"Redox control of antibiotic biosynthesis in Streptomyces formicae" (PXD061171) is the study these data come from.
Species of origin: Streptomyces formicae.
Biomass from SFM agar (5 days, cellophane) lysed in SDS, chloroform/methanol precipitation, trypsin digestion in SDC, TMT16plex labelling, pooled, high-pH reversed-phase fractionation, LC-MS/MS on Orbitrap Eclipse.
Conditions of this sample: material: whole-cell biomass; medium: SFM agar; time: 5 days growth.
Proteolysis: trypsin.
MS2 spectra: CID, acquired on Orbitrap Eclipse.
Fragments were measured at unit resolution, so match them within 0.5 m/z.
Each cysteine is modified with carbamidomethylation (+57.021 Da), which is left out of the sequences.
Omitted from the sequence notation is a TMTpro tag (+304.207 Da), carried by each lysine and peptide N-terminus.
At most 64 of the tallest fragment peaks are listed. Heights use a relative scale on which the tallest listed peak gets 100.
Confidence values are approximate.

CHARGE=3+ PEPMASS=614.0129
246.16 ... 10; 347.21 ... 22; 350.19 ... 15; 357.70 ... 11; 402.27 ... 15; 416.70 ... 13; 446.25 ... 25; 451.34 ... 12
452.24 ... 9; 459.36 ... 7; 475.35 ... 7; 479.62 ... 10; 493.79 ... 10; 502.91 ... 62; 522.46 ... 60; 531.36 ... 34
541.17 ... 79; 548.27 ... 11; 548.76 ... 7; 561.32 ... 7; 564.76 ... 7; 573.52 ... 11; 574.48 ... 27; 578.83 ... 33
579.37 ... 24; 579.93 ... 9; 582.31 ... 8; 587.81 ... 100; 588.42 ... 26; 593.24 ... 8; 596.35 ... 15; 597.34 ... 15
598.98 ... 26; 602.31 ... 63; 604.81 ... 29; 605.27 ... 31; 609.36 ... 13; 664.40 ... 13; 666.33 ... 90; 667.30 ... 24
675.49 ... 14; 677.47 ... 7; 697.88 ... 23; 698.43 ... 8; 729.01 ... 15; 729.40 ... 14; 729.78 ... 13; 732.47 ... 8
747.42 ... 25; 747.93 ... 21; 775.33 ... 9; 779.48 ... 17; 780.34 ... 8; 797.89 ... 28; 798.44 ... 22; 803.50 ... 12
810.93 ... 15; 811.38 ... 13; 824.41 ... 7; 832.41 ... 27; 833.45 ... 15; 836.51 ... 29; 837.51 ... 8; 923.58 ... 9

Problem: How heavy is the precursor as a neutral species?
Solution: The neutral mass is 1839.017 Da, from (m/z − 1.00728) × 3.

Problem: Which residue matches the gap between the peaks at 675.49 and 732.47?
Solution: Taking the difference yields 56.98, in agreement with glycine (G), residue mass 57.02.

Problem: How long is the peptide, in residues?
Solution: Peptide length = 16 residues.

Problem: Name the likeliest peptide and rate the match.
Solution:
1. AVVTGANSGIGYVTAR, probability 99%

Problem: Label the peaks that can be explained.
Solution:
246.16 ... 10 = y2; 347.21 ... 22 = y3; 350.19 ... 15 = ?; 357.70 ... 11 = ?; 402.27 ... 15 = ?; 416.70 ... 13 = ?; 446.25 ... 25 = y4; 451.34 ... 12 = ?
452.24 ... 9 = ?; 459.36 ... 7 = b7^2+; 475.35 ... 7 = b2; 479.62 ... 10 = ?; 493.79 ... 10 = ?; 502.91 ... 62 = b8^2+; 522.46 ... 60 = b9-H2O^2+; 531.36 ... 34 = b9^2+
541.17 ... 79 = ?; 548.27 ... 11 = ?; 548.76 ... 7 = ?; 561.32 ... 7 = ?; 564.76 ... 7 = ?; 573.52 ... 11 = ?; 574.48 ... 27 = b3 or y12-H2O^2+; 578.83 ... 33 = b10-H2O^2+
579.37 ... 24 = ?; 579.93 ... 9 = ?; 582.31 ... 8 = ?; 587.81 ... 100 = b10^2+; 588.42 ... 26 = ?; 593.24 ... 8 = ?; 596.35 ... 15 = ?; 597.34 ... 15 = ?
598.98 ... 26 = ?; 602.31 ... 63 = ?; 604.81 ... 29 = ?; 605.27 ... 31 = ?; 609.36 ... 13 = y5; 664.40 ... 13 = ?; 666.33 ... 90 = y6; 667.30 ... 24 = y6 isotope
675.49 ... 14 = b4; 677.47 ... 7 = ?; 697.88 ... 23 = b12^2+; 698.43 ... 8 = ?; 729.01 ... 15 = ?; 729.40 ... 14 = ?; 729.78 ... 13 = ?; 732.47 ... 8 = b5
747.42 ... 25 = b13^2+; 747.93 ... 21 = ?; 775.33 ... 9 = ?; 779.48 ... 17 = y7; 780.34 ... 8 = y7 isotope; 797.89 ... 28 = b14^2+; 798.44 ... 22 = ?; 803.50 ... 12 = b6
810.93 ... 15 = ?; 811.38 ... 13 = ?; 824.41 ... 7 = b15-H2O^2+; 832.41 ... 27 = ?; 833.45 ... 15 = ?; 836.51 ... 29 = y8; 837.51 ... 8 = y8 isotope; 923.58 ... 9 = y9

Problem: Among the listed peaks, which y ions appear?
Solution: y2, y3, y4, y5, y6, y7, y8 and y9.

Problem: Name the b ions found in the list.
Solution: b2, b4, b5, b6, b7, b8, b9, b10, b12, b13 and b14.